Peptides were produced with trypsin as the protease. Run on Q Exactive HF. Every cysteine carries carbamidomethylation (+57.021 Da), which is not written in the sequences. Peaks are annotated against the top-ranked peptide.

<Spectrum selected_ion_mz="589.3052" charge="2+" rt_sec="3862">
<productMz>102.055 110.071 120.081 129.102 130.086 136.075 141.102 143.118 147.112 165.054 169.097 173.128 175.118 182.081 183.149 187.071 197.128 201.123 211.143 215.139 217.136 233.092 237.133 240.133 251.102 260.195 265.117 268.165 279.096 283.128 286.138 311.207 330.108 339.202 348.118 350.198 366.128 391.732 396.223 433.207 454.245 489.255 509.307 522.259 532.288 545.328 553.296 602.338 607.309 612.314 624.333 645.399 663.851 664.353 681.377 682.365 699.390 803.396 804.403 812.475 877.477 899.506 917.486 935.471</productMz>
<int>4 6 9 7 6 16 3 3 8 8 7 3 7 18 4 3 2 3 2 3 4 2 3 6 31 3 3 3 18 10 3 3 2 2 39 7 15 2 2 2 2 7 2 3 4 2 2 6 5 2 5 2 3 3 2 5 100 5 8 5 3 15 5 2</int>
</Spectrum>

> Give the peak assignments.
699.390,y6
348.118,b3-H2O
251.102,a2
279.096,b2
136.075,immonium Y
366.128,b3
899.506,y8
489.255,y4
175.118,y1
350.198,y6^2+
602.338,y5
812.475,y7
682.365,y6-NH3
183.149,int. IP-CO
268.165,int. PIG
173.128,int. SI-CO
201.123,int. SI
211.143,int. IP
454.245,int. PIGW

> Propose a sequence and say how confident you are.
- DYSIPIGWAR - high, 99%

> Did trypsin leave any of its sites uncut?
There are none.

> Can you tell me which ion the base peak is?
The ion y6 accounts for m/z 699.390: the last 6 residues (PIGWAR), charge 1+.